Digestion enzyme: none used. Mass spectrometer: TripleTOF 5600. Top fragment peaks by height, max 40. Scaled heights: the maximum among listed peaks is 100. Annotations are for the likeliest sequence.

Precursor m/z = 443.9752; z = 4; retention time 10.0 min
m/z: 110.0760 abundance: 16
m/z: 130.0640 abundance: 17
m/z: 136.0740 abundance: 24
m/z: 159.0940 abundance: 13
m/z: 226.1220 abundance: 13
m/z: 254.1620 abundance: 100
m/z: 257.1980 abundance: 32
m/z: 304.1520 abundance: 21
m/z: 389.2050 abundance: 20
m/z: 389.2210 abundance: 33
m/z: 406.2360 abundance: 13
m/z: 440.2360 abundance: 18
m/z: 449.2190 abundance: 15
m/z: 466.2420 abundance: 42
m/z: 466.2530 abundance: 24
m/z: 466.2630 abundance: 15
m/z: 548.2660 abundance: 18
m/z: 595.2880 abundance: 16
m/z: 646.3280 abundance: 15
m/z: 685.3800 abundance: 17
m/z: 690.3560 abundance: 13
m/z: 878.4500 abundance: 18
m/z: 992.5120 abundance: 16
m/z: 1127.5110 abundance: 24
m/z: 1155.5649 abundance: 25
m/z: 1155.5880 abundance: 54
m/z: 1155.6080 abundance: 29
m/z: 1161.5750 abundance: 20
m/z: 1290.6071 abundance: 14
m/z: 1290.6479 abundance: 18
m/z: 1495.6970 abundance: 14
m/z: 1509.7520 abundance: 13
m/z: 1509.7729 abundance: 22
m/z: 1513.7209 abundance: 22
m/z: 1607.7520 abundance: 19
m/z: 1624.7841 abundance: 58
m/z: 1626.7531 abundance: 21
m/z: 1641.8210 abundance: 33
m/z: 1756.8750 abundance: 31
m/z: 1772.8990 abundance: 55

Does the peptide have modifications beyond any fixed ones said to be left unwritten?
None.

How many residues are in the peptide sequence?
14 residues long.

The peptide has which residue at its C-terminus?
Leucine or isoleucine, i.e. L/I.

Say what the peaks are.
{"b_2": 254.1620, "b_4": 466.2420, "b_5": 595.2880, "b_7++": 440.2360, "b_8": 992.5120, "b_9": 1155.5880, "b_12": 1513.7209, "b_13": 1641.8210, "y_9-NH3": 1161.5750, "y_10-NH3": 1290.6479, "b_4-NH3": 449.2190, "b_12-H2O": 1495.6970, "b_13-NH3": 1624.7841, "precursor": 1772.8990, "imm. Y": 136.0740}

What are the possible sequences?
RPPDEQRLYKDDQL - confident, 99%

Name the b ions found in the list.
b2, b4, b5, b7, b8, b9, b12 and b13.

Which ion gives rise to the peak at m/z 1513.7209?
The ion b_12 gives the peak at m/z 1513.7209; it corresponds to the first 12 residues (RPPDEQRLYKDD), charge 1+.